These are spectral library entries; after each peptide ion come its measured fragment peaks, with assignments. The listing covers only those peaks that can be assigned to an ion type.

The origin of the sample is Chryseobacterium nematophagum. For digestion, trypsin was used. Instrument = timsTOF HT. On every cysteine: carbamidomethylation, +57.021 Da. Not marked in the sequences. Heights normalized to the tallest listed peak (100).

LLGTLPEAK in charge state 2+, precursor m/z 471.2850
340.1857 3 int. LPE
347.1880 6 y3
426.2313 4 y4-H2O
444.2460 47 y4
539.3184 3 y5-H2O
557.3259 4 y5
697.3887 21 y7-H2O
698.3632 7 y7-NH3
715.3976 100 y7
828.4869 10 y8
Probability correct: 99%

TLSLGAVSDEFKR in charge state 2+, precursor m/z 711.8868
284.1597 12 b3-H2O
302.1716 12 b3
371.2312 2 int. LSLG
397.2478 3 b4-H2O
450.2863 6 y3
454.2666 5 b5-H2O
476.2473 4 y8++
504.7635 9 y9++
525.3062 11 b6-H2O
543.3138 3 b6
561.3030 10 y10++
579.3275 22 y4
642.3824 4 b7
661.3588 7 y12++
677.3229 2 y5-NH3
694.3467 11 y5
702.8736 6 precursor-H2O++
764.3553 6 y6-NH3
781.3874 42 y6
880.4518 18 y7
951.4911 28 y8
990.4947 2 y9-H2O
991.4800 3 y9-NH3
1008.5135 100 y9
1121.5970 23 y10
1190.6115 5 y11-H2O
1191.5918 2 y11-NH3
1208.6310 93 y11
1422.7637 52 precursor
Probability correct: 99%

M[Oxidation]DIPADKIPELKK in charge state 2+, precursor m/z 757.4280
263.0691 2 b2
312.1571 2 b3-CH4SO
348.1586 2 a3
376.1539 12 b3
388.2931 1 y3
412.2185 2 int. PADK
468.2827 1 int. KIPE
614.3871 7 y5
727.4717 3 y6
855.5697 2 y7
900.4529 2 b8
1041.6268 2 y9
1120.6635 2 y10-H2O
1126.5435 1 b10
1138.6848 29 y10
1239.6180 1 b11
1251.7668 9 y11
1513.8326 100 precursor
Probability correct: 99%

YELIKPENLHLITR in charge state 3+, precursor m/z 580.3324
265.1161 10 a2
293.1114 4 b2
389.2477 11 y3
406.2043 8 b3
502.3300 15 y4
574.6682 6 precursor-NH3+++
639.3972 6 y5
667.4000 9 y11++
987.5130 7 b8
995.5609 12 y8
1075.5903 6 y9-NH3
1092.6167 89 y9
1100.5995 5 b9
1220.7134 38 y10
1446.8828 58 y12
1575.9139 20 y13
1738.9886 100 precursor
Probability correct: 99%